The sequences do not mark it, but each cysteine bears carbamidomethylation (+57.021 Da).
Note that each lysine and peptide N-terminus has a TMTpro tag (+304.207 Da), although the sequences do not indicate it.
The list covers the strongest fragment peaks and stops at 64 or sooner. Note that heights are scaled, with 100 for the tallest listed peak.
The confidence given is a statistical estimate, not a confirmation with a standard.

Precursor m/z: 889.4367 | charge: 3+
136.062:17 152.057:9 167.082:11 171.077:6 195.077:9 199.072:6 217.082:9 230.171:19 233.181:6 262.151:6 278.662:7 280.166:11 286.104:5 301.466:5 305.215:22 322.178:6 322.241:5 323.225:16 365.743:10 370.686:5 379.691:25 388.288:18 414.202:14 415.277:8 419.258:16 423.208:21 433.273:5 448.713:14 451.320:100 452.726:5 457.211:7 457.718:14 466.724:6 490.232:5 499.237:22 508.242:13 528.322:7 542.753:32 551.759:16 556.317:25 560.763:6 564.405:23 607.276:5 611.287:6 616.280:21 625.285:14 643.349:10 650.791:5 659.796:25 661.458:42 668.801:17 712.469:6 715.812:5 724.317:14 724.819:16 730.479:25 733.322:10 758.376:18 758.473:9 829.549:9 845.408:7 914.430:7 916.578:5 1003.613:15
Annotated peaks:
y_1: 451.32
b_1: 419.26
b_3: 643.35
b_3++: 322.18
b_5: 845.41
b_5++: 423.21
b_5-H2O++: 414.20
b_6-H3PO4: 914.43
b_6-H3PO4++: 457.72
b_7-H3PO4++: 508.24
b_8-H3PO4++: 551.76
b_10-H3PO4++: 659.80
intact tag: 305.22
Candidate peptides: {"NSHSDS(ph)TSTDKSLS(ph)K": 0.40, "NSHSDS(ph)TSTDKS(ph)LSK": 0.10, "NSHSDST(ph)STDKSLS(ph)K": 0.10, "NSHSDSTSTDKS(ph)LS(ph)K": 0.05}
Positional isomers that this scan does not fully resolve.
Observed mass: 2665.288 Da

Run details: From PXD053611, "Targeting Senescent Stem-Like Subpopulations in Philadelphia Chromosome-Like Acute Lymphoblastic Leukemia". Derived from Mus musculus. Cells were lysed, digested, desalted and labelled with TMT16, then pooled. The pool was separated by high-pH HPLC into 40 fractions concatenated to 20. Phosphopeptides were enriched with TiO2 and analysed on a Q Exactive HF. Sample conditions: run type: fraction series; material: leukemia cells from xenograft; health: CRLF2-rearranged Ph-like B-cell acute lymphoblastic leukemia; treatment: ruxolitinib in vivo; extract: TiO2 phosphopeptide enrichment; mixed channels: ruxolitinib 0, 3, 7, 28, 56 days in two xenograft models; fraction: 18. Enzyme: trypsin. Instrument: Q Exactive HF; fragmentation: HCD.